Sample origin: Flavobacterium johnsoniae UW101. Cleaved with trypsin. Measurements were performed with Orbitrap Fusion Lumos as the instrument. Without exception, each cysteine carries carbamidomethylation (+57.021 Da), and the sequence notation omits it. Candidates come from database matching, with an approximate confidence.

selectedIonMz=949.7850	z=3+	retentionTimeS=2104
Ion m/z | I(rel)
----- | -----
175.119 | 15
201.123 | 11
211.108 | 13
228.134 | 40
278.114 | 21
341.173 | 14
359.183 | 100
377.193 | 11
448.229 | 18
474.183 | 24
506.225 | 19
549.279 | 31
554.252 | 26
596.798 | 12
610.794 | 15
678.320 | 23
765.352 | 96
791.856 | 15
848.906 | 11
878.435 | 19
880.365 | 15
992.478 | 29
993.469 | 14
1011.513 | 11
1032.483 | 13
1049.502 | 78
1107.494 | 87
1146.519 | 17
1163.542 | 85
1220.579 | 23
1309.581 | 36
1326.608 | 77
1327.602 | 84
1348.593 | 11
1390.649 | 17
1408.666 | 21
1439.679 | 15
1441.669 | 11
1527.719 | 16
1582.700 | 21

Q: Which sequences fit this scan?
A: INYDKPSSSDITSLYNGNISETAW[+15.9949]R
Confidence in the match: 0.90
Not ruled out: -

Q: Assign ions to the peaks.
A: 359.18 -> y2-H2O, 765.35 -> y6, 1107.49 -> b10, 1163.54 -> y10, 1327.60 -> y11 iso1, 1049.50 -> y9, 1326.61 -> y11, 228.13 -> b2, 1309.58 -> y11-NH3, 549.28 -> y4, 554.25 -> b10²⁺, 474.18 -> int(PSSSD), 678.32 -> y5, 1220.58 -> b11, 278.11 -> int(NY), 1408.67 -> b13, 506.23 -> b4, 878.44 -> y7, 448.23 -> y3, 1146.52 -> y10-NH3, 1390.65 -> b13-H2O, 175.12 -> y1, 1439.68 -> y12, 610.79 -> b11²⁺, 1032.48 -> y9-NH3, 211.11 -> b2-NH3, 377.19 -> y2, 201.12 -> int(SL)

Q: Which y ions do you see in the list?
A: y1, y2, y3, y4, y5, y6, y7, y9, y10, y11 and y12.

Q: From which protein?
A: YD repeat-containing protein (Fjoh_3729, A5FDH8), residues 1175 to 1199; the same sequence is also encoded elsewhere (other genes: 1).

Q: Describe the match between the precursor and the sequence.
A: Compared with the calculated m/z (949.7859), the error amounts to -1.0 ppm.